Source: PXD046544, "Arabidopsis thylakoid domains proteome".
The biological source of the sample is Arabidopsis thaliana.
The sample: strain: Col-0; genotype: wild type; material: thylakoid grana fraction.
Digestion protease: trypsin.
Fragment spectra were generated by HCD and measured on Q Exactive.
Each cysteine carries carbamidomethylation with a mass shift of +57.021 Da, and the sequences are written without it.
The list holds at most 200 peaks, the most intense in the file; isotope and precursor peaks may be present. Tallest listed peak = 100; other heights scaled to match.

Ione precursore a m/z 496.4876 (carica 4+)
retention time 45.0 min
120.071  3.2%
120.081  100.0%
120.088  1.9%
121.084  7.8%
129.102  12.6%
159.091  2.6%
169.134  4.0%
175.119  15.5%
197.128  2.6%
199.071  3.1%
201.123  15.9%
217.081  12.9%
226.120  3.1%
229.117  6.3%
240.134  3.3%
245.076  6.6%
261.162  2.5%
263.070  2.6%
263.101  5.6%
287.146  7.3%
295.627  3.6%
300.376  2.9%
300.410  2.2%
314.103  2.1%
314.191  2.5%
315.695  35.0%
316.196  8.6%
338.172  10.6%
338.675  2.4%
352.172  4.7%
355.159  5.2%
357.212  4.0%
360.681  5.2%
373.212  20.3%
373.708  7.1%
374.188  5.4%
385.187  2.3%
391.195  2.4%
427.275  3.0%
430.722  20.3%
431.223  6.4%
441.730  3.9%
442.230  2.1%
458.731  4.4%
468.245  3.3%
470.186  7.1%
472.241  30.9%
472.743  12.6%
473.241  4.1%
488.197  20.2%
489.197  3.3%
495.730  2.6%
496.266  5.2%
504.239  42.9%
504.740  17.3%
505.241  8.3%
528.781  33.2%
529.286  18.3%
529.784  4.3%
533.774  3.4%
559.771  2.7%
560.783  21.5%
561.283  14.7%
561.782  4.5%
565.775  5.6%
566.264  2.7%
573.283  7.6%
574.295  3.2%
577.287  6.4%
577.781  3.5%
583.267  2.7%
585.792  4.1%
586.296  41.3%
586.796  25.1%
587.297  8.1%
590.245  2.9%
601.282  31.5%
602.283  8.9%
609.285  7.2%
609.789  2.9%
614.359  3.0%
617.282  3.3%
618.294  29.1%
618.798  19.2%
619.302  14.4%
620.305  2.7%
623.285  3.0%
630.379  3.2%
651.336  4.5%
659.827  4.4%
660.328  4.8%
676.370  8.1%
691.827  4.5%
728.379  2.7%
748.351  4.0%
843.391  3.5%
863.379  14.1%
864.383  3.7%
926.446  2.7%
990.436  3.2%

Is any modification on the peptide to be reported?
Yes: oxidation on M9.

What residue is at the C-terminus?
Arginine (R).

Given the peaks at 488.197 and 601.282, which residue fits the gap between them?
Delta = 113.085; match: leucine or isoleucine (L/I) (residue mass 113.084).

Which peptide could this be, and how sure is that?
DEKDLFDIM[Oxidation]DDWLRR
How sure: confident, 99%
Close rivals: none close

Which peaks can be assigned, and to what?
120.081 imm(F) | 121.084 imm(F) isotope | 159.091 imm(W) | 175.119 y1 | 201.123 int. DL-CO | 217.081 a2 | 229.117 int. DL | 245.076 b2 | 261.162 int. LF | 263.070 int. M[Oxidation]D | 263.101 int. FD | 314.191 y2-NH3 | 315.695 y4++ | 316.196 y4++ isotope | 355.159 b3-H2O | 357.212 int. KDL | 373.212 y5++ | 374.188 y8+++ | 427.275 y3-NH3 | 430.722 y6++ | 431.223 y6++ isotope | 470.186 b4-H2O | 472.241 y7-CH4SO++ | 472.743 y7-CH4SO++ isotope | 473.241 y7-CH4SO++ 2nd isotope | 488.197 b4 | 489.197 b4 isotope | 504.239 y7++ | 504.740 y7++ isotope | 505.241 y7++ 2nd isotope | 528.781 y8-CH4SO++ | 529.286 y8-CH4SO++ isotope | 529.784 y8-CH4SO++ 2nd isotope | 560.783 y8++ | 561.283 y8++ isotope | 561.782 y8++ 2nd isotope | 573.283 a5 | 583.267 b5-H2O | 586.296 y9-CH4SO++ | 586.796 y9-CH4SO++ isotope | 587.297 y9-CH4SO++ 2nd isotope | 601.282 b5 | 602.283 b5 isotope | 609.285 y9-H2O++ | 609.789 y9-H2O++ isotope | 618.294 y9++ | 618.798 y9++ isotope | 619.302 y9++ 2nd isotope | 630.379 y4 | 659.827 y10-CH4SO++ | 660.328 y10-CH4SO++ isotope | 691.827 y10++ | 728.379 y5-NH3 | 748.351 b6 | 863.379 b7 | 864.383 b7 isotope | 990.436 y7-NH3

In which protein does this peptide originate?
Photosystem II D2 protein (psbD, P56761), residues 11 to 25.

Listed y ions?
y1, y4, y5, y6, y7, y8, y9 and y10.

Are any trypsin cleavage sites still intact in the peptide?
Yes; the enzyme missed 2, after K3 and R14.

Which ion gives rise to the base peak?
m/z 120.081, ion imm(F), the immonium ion of phenylalanine.